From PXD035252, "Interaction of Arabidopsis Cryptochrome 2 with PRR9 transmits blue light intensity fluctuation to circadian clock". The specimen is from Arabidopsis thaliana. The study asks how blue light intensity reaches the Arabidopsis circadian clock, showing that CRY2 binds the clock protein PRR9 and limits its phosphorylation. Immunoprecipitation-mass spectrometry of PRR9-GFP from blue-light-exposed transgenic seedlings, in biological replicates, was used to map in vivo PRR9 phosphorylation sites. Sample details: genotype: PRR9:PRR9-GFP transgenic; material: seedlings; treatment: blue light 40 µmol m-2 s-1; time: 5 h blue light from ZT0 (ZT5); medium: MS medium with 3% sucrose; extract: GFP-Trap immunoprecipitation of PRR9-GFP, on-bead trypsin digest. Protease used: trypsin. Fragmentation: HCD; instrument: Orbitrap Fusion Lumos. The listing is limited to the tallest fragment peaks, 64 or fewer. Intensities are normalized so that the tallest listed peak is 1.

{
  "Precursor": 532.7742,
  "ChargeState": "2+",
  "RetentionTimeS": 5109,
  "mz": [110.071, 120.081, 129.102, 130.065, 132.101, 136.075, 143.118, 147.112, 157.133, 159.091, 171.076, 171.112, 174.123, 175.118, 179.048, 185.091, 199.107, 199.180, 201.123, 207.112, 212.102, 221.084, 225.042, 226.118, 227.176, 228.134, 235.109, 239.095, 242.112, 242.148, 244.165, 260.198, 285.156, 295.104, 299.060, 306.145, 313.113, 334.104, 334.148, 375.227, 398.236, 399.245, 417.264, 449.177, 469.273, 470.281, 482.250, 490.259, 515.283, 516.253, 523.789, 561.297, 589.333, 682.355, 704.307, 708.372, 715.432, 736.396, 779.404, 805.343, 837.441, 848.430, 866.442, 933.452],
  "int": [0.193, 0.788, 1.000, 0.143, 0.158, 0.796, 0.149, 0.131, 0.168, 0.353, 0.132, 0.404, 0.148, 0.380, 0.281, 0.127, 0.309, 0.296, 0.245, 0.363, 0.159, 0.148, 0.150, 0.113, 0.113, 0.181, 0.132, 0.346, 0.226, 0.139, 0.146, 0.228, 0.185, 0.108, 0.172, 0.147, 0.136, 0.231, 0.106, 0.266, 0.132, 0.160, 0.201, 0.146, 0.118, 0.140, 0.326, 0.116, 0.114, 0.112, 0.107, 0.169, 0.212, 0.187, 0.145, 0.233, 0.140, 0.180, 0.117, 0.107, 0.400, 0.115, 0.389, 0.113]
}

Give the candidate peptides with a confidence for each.
TPSAFWDKL
Assignment confidence: high, 99%
Competing matches: none found

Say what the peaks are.
120.081 Imm-F, 171.112 a(2), 866.442 y(7), 159.091 Imm-W, 482.250 y(8)(2+), 199.107 b(2), 375.227 y(3), 708.372 y(5), 260.198 y(2), 561.297 y(4), 132.101 y(1), 306.145 int. SAF, 704.307 int. PSAFWD, 779.404 y(6), 848.430 y(7)-H2O, 933.452 b(8), 805.343 b(7)